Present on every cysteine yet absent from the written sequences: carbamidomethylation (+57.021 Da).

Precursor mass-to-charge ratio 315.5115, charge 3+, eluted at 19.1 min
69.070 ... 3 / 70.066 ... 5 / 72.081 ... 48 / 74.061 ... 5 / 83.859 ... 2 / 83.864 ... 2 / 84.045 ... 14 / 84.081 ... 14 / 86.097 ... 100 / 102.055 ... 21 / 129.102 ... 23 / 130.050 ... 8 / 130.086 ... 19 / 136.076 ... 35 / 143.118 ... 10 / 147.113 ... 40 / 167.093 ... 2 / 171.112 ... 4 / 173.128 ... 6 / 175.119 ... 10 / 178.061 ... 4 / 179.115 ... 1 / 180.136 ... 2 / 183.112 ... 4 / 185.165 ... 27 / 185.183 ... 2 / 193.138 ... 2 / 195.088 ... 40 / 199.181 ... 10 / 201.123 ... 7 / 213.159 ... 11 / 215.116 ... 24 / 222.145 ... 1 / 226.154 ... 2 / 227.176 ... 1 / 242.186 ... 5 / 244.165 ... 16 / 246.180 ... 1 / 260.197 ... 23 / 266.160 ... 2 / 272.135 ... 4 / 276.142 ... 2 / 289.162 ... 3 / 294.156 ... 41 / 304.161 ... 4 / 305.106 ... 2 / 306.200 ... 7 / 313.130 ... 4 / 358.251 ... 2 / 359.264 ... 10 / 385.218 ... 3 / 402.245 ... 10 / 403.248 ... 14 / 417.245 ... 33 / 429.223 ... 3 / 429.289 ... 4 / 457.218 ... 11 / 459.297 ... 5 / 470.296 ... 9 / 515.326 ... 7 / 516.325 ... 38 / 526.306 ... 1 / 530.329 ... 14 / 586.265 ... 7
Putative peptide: GHVYEVLK
Reliability: confident
PTMs: none; Monoisotopic mass: 943.5127 Da; Precursor mass error: -0.0 ppm; Explained intensity: 65%; Neutral mass: 943.513 Da
Fragment matches: 147.11 = y1 | 74.06 = y1++ | 260.20 = y2 | 359.26 = y3 | 180.14 = y3++ | 195.09 = b2 | 294.16 = b3 | 457.22 = b4 | 586.27 = b5 | 129.10 = y1-H2O | 130.09 = y1-NH3 | 242.19 = y2-H2O | 470.30 = y4-H2O | 276.14 = b3-H2O | 167.09 = a2 | 266.16 = a3 | 429.22 = a4 | 185.17 = internal VL-CO | 213.16 = internal VL | 72.08 = Imm-V | 84.05 = Imm-E-H2O | 84.08 = Imm-K-NH3 | 86.10 = Imm-L/I | 102.06 = Imm-E | 136.08 = Imm-Y

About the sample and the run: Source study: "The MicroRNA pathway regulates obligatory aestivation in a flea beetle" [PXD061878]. Sample organism: Psylliodes chrysocephalus. Recorded for this sample: material: whole body, adult females (pool of 4). enzyme=trypsin. MS/MS on Q Exactive, fragmentation by HCD.